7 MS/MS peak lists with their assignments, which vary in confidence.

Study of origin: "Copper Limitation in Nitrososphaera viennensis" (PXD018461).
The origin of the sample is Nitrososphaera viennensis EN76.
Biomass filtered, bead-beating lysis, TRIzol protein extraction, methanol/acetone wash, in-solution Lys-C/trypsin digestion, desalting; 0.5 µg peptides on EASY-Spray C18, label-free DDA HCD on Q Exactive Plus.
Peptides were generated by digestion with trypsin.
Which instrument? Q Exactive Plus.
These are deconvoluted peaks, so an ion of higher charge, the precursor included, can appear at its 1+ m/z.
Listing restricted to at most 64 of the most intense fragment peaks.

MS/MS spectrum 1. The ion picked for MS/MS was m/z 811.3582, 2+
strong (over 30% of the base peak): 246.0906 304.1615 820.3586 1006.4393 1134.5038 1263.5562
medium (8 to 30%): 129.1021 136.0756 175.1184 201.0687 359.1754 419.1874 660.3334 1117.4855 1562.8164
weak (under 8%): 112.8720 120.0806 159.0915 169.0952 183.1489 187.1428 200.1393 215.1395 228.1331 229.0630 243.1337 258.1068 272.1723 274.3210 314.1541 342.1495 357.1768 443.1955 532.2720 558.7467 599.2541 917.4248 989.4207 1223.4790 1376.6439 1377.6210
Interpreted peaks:
159.0915 immonium W
175.1184 y(1)
200.1393 internal-NL-28
215.1395 internal-LE-28
228.1331 internal-NL
229.0630 b(2)-17
243.1337 internal-LE
246.0906 b(2)
258.1068 internal-EQ
304.1615 y(2)
342.1495 b(3)-17
357.1768 internal-NLE
359.1754 b(3)
419.1874 y(3)
532.2720 y(4)
558.7467 y(8)-18(2+)
599.2541 b(5)-17
660.3334 y(5)
820.3586 y(6)
989.4207 y(7)-17
1006.4393 y(7)
1117.4855 y(8)-17
1134.5038 y(8)
1263.5562 y(9)
1376.6439 y(10)
Interpretation: MNLEQWC(cam)QLDER, 99%
Mods: carbamidomethylation on C7
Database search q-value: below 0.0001

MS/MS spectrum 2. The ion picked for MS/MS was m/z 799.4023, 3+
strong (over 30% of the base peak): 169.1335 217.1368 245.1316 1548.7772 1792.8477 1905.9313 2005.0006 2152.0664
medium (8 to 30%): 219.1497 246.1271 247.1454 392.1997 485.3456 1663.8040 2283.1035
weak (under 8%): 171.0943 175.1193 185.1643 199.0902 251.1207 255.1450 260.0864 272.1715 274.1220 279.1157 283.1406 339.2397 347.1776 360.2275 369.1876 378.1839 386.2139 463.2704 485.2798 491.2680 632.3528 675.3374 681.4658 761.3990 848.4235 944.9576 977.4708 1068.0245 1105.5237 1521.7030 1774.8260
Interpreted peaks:
175.1193 y(1)
217.1368 a(2)
219.1497 internal-FV-28
245.1316 b(2)
247.1454 internal-FV
251.1207 internal-MF-28
255.1450 y(2)-17
272.1715 y(2)
279.1157 internal-MF
360.2275 internal-FVL
369.1876 y(3)-17
378.1839 internal-MFV
386.2139 y(3)
392.1997 b(3)
463.2704 a(4)
485.2798 y(4)
491.2680 b(4)
632.3528 y(5)
761.3990 y(6)
848.4235 b(7)
944.9576 y(16)-17(2+)
977.4708 y(8)
1068.0245 y(18)-17(2+)
1105.5237 y(9)
1548.7772 b(13)
1663.8040 y(14)
1774.8260 y(15)-18
1792.8477 y(15)
1905.9313 y(16)
2005.0006 y(17)
2152.0664 y(18)
2283.1035 y(19)
Interpretation: LMFVLEDSISRQESEFVNPR, 99%
Mods: none
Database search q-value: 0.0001

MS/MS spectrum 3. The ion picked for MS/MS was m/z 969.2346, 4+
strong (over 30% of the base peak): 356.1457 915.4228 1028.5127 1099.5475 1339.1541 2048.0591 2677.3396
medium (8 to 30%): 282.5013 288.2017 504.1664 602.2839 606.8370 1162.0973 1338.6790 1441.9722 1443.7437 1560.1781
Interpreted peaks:
288.2017 y(2)
356.1457 internal-PEE
915.4228 b(9)
1028.5127 b(10)
1099.5475 b(11)
1338.6790 y(23)(2+)
1443.7437 y(12)
2048.0591 y(18)
Interpretation: LAGGIDC(cam)DLLAVPEESWGSALLYFTGNKEHNVELR, 60%

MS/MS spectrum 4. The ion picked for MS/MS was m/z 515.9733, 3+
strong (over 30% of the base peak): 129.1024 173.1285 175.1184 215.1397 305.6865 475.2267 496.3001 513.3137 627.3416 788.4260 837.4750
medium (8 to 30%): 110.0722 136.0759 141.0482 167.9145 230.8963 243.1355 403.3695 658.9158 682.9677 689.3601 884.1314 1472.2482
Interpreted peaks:
110.0722 immonium H
175.1184 y(1)
496.3001 y(4)
513.3137 b(4)
627.3416 y(5)
837.4750 y(7)
Interpretation: RLKDVPPIMHALR, 90%
Mods: none
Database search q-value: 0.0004

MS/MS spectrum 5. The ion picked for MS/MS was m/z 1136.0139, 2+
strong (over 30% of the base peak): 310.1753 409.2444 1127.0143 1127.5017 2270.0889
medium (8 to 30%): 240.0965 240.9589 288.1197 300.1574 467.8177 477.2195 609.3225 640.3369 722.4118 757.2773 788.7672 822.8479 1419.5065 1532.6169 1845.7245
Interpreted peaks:
240.0965 b(2)-17
300.1574 internal-AEV
310.1753 y(2)
409.2444 y(3)
609.3225 y(5)
722.4118 y(6)
822.8479 b(14)-18(2+)
1127.0143 p-18(2+)
1127.5017 p-17(2+)
1419.5065 b(12)-17
1532.6169 b(13)-17
1845.7245 b(16)-17
Interpretation: QQQHDDMSSYSELLAEVYK, 60%

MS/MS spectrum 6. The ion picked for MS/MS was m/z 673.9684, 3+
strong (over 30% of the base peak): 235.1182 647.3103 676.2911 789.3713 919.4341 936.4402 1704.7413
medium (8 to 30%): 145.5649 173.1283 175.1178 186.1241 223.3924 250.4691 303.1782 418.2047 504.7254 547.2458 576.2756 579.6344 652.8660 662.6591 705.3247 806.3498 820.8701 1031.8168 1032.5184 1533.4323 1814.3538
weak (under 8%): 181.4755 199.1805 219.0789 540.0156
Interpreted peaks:
173.1283 a(2)
175.1178 y(1)
235.1182 internal-PH
418.2047 y(3)
547.2458 y(4)
676.2911 y(5)
789.3713 y(6)
936.4402 y(7)
1704.7413 y(13)
Interpretation: ISDPHQM(ox)QMFLEEENR, 55%; ISDPHQMQM(ox)FLEEENR, 35%
The fragments leave the site open.

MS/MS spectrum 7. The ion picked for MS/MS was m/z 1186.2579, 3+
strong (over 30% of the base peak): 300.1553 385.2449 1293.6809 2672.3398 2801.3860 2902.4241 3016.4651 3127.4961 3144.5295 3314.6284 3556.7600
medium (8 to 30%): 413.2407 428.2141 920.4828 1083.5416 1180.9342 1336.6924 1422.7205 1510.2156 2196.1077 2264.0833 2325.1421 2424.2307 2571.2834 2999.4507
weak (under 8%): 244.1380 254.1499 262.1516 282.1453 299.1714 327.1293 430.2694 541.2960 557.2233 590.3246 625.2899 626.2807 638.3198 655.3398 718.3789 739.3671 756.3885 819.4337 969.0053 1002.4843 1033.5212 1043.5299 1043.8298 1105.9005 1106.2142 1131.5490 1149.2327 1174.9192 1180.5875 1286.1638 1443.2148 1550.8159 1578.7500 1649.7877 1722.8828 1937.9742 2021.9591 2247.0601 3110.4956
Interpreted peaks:
244.1380 y(2)-18
262.1516 y(2)
282.1453 b(3)-18
299.1714 internal-GIQ
300.1553 b(3)
385.2449 a(4)
413.2407 b(4)
428.2141 internal-EGIQ
541.2960 b(5)
590.3246 y(6)
638.3198 b(6)-17
655.3398 b(6)
718.3789 y(7)
739.3671 b(7)-17
756.3885 b(7)
819.4337 y(8)
920.4828 y(9)
969.0053 y(17)(2+)
1083.5416 y(10)
1180.5875 p-17(3+)
1293.6809 y(12)
1422.7205 y(13)
1443.2148 y(25)-17(2+)
1550.8159 y(14)
2196.1077 y(19)
2247.0601 b(19)-17
2264.0833 b(19)
2325.1421 y(20)
2424.2307 y(21)
2571.2834 y(22)
2672.3398 y(23)
2801.3860 y(24)
2902.4241 y(25)
2999.4507 y(26)-17
3016.4651 y(26)
3127.4961 y(27)-17
3144.5295 y(27)
3314.6284 y(29)
3556.7600 p
Interpretation: IEGIQNTETFVEMQRTEKEPLYTTQSAGISR, 99%
Mods: none
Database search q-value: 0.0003